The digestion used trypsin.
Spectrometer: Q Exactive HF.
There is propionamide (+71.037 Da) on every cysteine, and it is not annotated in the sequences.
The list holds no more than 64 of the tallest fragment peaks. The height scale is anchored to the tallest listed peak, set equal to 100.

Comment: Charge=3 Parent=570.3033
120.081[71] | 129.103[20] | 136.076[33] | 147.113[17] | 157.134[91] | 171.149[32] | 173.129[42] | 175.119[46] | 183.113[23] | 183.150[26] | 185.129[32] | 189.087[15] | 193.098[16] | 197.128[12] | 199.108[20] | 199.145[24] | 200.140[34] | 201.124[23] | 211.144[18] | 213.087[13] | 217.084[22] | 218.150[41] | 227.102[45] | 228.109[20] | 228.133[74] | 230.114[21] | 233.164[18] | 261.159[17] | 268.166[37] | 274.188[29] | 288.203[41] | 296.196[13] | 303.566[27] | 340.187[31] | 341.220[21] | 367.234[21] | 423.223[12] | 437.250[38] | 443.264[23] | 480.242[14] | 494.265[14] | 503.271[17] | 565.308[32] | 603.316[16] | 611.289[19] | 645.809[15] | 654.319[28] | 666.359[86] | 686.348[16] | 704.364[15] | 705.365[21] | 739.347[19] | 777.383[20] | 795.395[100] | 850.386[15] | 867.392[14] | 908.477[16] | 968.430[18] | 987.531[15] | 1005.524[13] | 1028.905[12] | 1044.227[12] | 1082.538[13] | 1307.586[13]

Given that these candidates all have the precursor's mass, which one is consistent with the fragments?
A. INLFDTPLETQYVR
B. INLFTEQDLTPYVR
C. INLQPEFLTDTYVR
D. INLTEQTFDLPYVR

Option A.

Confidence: 0.99
Explained peaks: 120.081 immonium F | 136.076 immonium Y | 175.119 y1 | 183.150 internal PL-CO | 189.087 internal DT-CO | 199.108 internal TP | 200.140 a2 | 211.144 internal PL | 217.084 internal DT | 228.133 b2 | 230.114 internal TQ | 233.164 internal LF-CO | 261.159 internal LF | 274.188 y2 | 340.187 internal PLE | 341.220 b3 | 437.250 y3 | 494.265 y8-H2O(2+) | 503.271 y8(2+) | 565.308 y4 | 603.316 b5 | 666.359 y5 | 686.348 b6-H2O | 704.364 b6 | 777.383 y6-H2O | 795.395 y6 | 908.477 y7 | 987.531 y8-H2O | 1005.524 y8